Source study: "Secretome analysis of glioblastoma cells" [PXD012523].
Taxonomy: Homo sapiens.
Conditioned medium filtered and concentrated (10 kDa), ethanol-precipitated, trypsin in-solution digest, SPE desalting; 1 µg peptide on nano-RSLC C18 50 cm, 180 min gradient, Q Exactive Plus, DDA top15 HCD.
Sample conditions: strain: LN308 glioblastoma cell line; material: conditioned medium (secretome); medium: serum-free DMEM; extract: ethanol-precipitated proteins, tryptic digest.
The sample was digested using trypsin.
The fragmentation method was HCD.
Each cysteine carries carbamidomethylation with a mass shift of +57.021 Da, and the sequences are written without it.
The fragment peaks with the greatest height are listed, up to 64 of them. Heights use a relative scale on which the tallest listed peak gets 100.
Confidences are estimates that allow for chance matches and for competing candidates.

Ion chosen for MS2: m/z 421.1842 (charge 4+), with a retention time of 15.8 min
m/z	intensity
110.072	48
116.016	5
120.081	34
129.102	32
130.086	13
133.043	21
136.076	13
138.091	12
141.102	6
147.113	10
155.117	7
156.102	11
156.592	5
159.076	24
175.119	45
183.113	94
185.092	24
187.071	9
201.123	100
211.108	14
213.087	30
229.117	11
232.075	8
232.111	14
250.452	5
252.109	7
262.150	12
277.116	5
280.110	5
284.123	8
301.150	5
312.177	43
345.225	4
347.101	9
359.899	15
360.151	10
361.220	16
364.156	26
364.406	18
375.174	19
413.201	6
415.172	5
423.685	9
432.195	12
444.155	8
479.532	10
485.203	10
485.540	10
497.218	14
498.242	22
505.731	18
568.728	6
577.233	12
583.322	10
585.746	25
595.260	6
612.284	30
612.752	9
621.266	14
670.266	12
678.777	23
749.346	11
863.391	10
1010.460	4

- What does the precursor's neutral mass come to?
  With 1.00728 as the proton mass, (m/z − 1.00728) × 4 = 1680.708 Da.

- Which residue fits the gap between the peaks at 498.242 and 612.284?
  The separation is 114.042, consistent with asparagine (N) at residue mass 114.043.

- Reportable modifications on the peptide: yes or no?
  No modification to report.

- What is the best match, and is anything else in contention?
  1) EVPDACFNHNGEHR [0.99]

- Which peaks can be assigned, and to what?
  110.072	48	H immonium
116.016	5	?
120.081	34	F immonium
129.102	32	?
130.086	13	?
133.043	21	C(cam) immonium
136.076	13	?
138.091	12	?
141.102	6	?
147.113	10	?
155.117	7	?
156.102	11	?
156.592	5	y_2(2+)
159.076	24	internal-DA-CO
175.119	45	y_1
183.113	94	?
185.092	24	internal-PD-CO
187.071	9	internal-DA
201.123	100	a_2
211.108	14	b_2-H2O
213.087	30	internal-PD
229.117	11	b_2
232.075	8	internal-AC
232.111	14	?
250.452	5	y_6(3+)
252.109	7	internal-NH
262.150	12	?
277.116	5	?
280.110	5	?
284.123	8	internal-PDA
301.150	5	?
312.177	43	y_2
345.225	4	?
347.101	9	internal-DAC
359.899	15	?
360.151	10	?
361.220	16	?
364.156	26	y_12(4+)
364.406	18	y_12(4+)+i
375.174	19	y_6(2+)
413.201	6	?
415.172	5	?
423.685	9	y_7-NH3(2+)
432.195	12	y_7(2+)
444.155	8	internal-PDAC
479.532	10	?
485.203	10	y_12(3+)
485.540	10	y_12(3+)+i
497.218	14	y_8-NH3(2+)
498.242	22	y_4
505.731	18	y_8(2+)
568.728	6	?
577.233	12	y_9-NH3(2+)
583.322	10	?
585.746	25	y_9(2+)
595.260	6	y_5-NH3
612.284	30	y_5
612.752	9	?
621.266	14	?
670.266	12	y_11-NH3(2+)
678.777	23	y_11(2+)
749.346	11	y_6
863.391	10	y_7
1010.460	4	y_8